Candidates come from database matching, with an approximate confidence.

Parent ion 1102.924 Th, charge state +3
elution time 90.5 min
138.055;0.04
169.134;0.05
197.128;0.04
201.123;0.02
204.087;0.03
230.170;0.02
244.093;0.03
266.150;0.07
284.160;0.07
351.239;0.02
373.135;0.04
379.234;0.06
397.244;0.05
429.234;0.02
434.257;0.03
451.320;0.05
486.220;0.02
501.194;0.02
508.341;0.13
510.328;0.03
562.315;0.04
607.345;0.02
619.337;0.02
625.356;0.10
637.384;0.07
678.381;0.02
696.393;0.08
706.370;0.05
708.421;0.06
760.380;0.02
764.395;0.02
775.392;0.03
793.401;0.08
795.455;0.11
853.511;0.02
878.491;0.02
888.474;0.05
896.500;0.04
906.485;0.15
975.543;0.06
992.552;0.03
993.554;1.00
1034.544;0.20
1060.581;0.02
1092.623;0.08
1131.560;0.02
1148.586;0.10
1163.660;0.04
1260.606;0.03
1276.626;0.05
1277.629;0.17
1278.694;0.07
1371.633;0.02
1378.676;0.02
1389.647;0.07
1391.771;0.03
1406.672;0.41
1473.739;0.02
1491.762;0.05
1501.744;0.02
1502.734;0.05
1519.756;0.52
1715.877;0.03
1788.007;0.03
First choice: [TMTpro]-EQGSSLQNEEIPVSLIDAVPTSAEGK[TMTpro]
Conf.: 0.99
Mods: a TMTpro tag on the N-terminus and a TMTpro tag on K26
Bonds covered: 23 of 25
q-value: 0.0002
Source protein: FERM and PDZ domain-containing protein 4 (Frmpd4, A0A8I6ALA6)
Neutral mass: 3305.750 Da
Stretches of unproven order: P12-V13, S14-L15
Annotated peaks: int(PV-CO) = 169.134, int(PV) = 197.128, int(SL) = 201.123, int(NE) = 244.093, int(PVS-H2O) = 266.150, int(PVS) = 284.160, int(NEE) = 373.135, int(IPVS) = 397.244, int(SLID) = 429.234, b(1) = 434.257, y(1) = 451.320, int(NEEI) = 486.220, int(QNEE) = 501.194, y(2) = 508.341, int(PVSLI) = 510.328, b(2) = 562.315, b(3) = 619.337, int(PVSLID) = 625.356, y(3) = 637.384, y(11)²⁺ = 696.393, b(4) = 706.370, y(4) = 708.421, b(5)-H2O = 775.392, b(5) = 793.401, y(5) = 795.455, y(6)-H2O = 878.491, b(6)-H2O = 888.474, y(6) = 896.500, b(6) = 906.485, y(7)-H2O = 975.543, y(7) = 993.554, b(7) = 1034.544, y(8) = 1092.623, b(8)-NH3 = 1131.560, b(8) = 1148.586, y(9) = 1163.660, b(9)-NH3 = 1260.606, b(9) = 1277.629, y(10) = 1278.694, a(10) = 1378.676, b(10)-NH3 = 1389.647, y(11) = 1391.771, b(10) = 1406.672, a(11) = 1491.762, b(11)-H2O = 1501.744, b(11)-NH3 = 1502.734, b(11) = 1519.756, b(13) = 1715.877, y(15) = 1788.007

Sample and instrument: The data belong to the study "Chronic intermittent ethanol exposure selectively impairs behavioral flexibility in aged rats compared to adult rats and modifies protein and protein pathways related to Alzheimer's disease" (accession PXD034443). Sampled organism(s): Rattus norvegicus. The sample: material: hippocampus; time: young adult (8 weeks old at start); tmt mix: ethanol gavage and water gavage rats; fraction: 16. Digestion: trypsin. The spectra were recorded on Q Exactive HF.